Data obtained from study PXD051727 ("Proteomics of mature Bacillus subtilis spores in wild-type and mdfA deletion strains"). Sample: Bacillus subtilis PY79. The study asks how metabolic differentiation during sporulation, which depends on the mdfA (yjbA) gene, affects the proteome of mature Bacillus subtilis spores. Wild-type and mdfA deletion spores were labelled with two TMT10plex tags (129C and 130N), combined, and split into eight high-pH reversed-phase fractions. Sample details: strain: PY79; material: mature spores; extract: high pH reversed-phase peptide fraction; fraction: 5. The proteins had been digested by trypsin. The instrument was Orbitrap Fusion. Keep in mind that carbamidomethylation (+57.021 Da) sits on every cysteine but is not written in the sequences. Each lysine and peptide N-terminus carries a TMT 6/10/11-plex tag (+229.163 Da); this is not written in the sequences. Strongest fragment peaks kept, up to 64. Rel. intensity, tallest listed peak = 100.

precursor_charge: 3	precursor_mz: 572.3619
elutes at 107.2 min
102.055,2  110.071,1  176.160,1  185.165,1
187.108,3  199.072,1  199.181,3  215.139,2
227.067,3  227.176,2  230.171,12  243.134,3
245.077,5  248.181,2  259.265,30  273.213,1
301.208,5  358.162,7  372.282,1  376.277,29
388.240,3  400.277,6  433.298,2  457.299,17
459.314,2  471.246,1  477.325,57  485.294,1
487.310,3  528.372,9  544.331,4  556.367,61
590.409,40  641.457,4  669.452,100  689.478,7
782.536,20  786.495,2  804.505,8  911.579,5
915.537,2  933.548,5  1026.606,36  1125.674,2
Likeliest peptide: AVGVLIEDVLTK
How sure: firm, 99%
Next best: none in contention
Modified residues: only the fixed ones; Explained intensity: 90%; Bonds covered: 11 of 11; Neutral mass: 1714.064 Da
Matched peaks:
- 102.055: E immonium
- 199.181: internal LI-28
- 215.139: internal LT
- 227.067: internal ED-18
- 227.176: internal LI
- 230.171: intact tag
- 243.134: internal IE
- 245.077: internal ED
- 273.213: a1
- 301.208: b1
- 358.162: internal IED
- 372.282: a2
- 376.277: y1
- 400.277: b2
- 457.299: b3
- 459.314: y2-18
- 471.246: internal LIED
- 477.325: y2
- 528.372: a4
- 556.367: b4
- 590.409: y3
- 641.457: a5
- 669.452: b5
- 689.478: y4
- 782.536: b6
- 786.495: y5-18
- 804.505: y5
- 911.579: b7
- 915.537: y6-18
- 933.548: y6
- 1026.606: b8
- 1125.674: b9